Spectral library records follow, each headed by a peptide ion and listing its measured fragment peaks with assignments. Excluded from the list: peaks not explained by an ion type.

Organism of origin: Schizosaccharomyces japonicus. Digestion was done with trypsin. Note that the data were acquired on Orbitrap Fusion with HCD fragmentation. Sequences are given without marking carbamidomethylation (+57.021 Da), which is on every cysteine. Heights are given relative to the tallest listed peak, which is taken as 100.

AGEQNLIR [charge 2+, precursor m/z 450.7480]
<643.395, 100> <y5>
<288.205, 81> <y2>
<175.119, 73> <y1>
<829.455, 57> <y7>
<515.333, 53> <y4>
<626.366, 36> <y5-NH3>
Estimated probability: 0.99